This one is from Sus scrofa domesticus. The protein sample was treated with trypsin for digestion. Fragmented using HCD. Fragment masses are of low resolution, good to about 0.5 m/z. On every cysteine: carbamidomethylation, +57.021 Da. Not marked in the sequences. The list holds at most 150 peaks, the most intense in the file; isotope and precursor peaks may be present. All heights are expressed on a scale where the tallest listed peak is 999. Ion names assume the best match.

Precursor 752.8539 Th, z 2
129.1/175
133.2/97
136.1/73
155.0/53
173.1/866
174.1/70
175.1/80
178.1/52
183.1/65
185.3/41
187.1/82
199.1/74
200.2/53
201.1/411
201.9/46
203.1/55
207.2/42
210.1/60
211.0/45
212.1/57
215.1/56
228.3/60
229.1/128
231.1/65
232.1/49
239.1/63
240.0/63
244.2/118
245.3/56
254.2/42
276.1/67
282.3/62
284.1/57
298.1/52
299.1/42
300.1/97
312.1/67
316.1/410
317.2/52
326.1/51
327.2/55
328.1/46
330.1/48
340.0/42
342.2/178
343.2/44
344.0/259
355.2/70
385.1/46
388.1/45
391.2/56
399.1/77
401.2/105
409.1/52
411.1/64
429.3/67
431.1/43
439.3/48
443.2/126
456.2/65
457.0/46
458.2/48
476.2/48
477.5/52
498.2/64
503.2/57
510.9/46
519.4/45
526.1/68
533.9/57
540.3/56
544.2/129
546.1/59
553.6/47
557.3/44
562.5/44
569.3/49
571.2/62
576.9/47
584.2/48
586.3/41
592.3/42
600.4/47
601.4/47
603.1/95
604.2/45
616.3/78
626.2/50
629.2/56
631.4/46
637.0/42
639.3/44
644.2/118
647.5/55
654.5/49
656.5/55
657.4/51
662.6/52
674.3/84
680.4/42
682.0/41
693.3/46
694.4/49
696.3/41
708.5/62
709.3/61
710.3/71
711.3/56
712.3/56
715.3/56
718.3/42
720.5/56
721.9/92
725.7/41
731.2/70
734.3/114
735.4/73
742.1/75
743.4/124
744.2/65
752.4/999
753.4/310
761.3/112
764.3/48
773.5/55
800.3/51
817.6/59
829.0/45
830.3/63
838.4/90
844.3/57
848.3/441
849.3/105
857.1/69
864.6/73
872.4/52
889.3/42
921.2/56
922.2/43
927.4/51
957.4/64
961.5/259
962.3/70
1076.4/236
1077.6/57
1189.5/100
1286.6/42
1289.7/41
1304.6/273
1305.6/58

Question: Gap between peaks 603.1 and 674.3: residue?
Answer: The separation is 71.2, consistent with alanine (A) at residue mass 71.0.

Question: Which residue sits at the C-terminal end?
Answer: V, valine.

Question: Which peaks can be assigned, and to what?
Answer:
173.1: a2
183.1: b2-H2O
187.1: y2-H2O
201.1: b2
298.1: b3-H2O
316.1: b3
342.2: y3
401.2: a4
411.1: b4-H2O
443.2: y4
526.1: b5-H2O
544.2: b5
603.1: y5
604.2: y5 isotope
639.3: b6-H2O
674.3: y6
761.3: y7
830.3: y8-H2O
848.3: y8
849.3: y8 isotope
961.5: y9
962.3: y9 isotope
1076.4: y10
1077.6: y10 isotope
1189.5: y11
1286.6: y12-H2O
1304.6: y12
1305.6: y12 isotope

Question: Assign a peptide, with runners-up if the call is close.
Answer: TVDLDLSSACTHSV
Probability correct: 0.99